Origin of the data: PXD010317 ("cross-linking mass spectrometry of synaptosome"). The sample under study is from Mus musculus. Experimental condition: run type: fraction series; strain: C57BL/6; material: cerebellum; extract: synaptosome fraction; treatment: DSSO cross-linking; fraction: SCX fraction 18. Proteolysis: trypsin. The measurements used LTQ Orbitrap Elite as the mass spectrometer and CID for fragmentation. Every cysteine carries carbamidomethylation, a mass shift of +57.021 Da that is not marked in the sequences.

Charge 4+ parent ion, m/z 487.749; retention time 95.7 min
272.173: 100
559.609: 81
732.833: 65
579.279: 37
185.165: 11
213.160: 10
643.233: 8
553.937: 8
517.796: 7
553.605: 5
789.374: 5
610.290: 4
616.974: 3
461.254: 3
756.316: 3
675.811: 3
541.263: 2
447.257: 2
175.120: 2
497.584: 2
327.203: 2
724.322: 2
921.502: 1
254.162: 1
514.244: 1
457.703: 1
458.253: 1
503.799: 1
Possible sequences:
* VINMVHNLLSTHDSDPR (confidence 99%)
Elemental formula: C82H134N26O27S
Calculated monoisotopic mass: 1946.9632 Da
Cleavages seen: 8 of 16
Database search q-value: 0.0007
Protein match: Dedicator of cytokinesis protein 7 (Dock7, Q8R1A4)
Protein's organism: Mus musculus
Marked peaks: 175.120 = y(1)+, 185.165 = a(2)+, 213.160 = b(2)+, 254.162 = y(2)-H2O+, 272.173 = y(2)+, 327.203 = b(3)+, 457.703 = y(8)++, 461.254 = b(8)++, 497.584 = y(13)+++, 514.244 = y(9)++, 517.796 = b(9)++, 541.263 = y(14)+++, 559.609 = b(15)+++, 579.279 = y(15)+++, 616.974 = y(16)+++, 921.502 = b(8)+